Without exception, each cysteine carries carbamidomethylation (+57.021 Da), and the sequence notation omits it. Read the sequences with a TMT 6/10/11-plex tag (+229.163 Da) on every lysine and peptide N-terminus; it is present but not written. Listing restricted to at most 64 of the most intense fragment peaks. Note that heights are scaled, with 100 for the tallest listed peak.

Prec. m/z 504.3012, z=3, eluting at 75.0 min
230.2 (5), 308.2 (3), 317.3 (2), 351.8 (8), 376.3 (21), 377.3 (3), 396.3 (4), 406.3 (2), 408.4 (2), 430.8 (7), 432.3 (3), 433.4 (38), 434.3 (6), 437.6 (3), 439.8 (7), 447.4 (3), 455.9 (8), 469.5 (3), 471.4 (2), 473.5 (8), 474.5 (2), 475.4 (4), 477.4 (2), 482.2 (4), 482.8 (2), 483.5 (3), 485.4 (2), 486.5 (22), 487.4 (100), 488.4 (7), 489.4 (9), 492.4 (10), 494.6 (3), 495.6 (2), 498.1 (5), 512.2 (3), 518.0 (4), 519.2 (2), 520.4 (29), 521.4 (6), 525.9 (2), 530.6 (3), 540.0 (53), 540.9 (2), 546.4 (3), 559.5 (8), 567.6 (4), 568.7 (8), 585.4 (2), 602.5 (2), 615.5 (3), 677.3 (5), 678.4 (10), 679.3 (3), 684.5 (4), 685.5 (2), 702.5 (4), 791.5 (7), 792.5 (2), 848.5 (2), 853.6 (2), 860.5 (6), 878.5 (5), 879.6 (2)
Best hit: ADVYLSLSGK
Match confidence: 0.99
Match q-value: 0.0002
Measured neutral mass: 1509.882 Da
Stretches of unproven order: A1-Y4
Peak identities: [(351.8, "y5-H2O 2+"), (376.3, "y1"), (377.3, "y1 isotope"), (396.3, "b5 2+"), (433.4, "y2"), (434.3, "y2 isotope"), (439.8, "b6 2+"), (487.4, "a3 or b7-H2O 2+"), (520.4, "y3"), (521.4, "y3 isotope"), (540.0, "b8 2+"), (559.5, "b9-H2O 2+"), (568.7, "b9 2+"), (615.5, "y4-H2O"), (678.4, "b4"), (679.3, "b4 isotope"), (791.5, "b5"), (792.5, "b5 isotope"), (860.5, "b6-H2O"), (878.5, "b6"), (879.6, "b6 isotope")]

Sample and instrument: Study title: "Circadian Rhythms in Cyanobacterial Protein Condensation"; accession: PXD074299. organism=Synechococcus elongatus PCC 7942 = FACHB-805. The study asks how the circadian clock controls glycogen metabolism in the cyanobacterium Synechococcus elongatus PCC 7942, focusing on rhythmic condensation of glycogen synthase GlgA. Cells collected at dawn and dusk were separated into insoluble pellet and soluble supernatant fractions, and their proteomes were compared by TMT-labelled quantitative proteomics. Peptides were produced with trypsin as the protease. Data were collected with CID fragmentation on Orbitrap Fusion Lumos. Expect fragment mass errors of up to 0.5 m/z.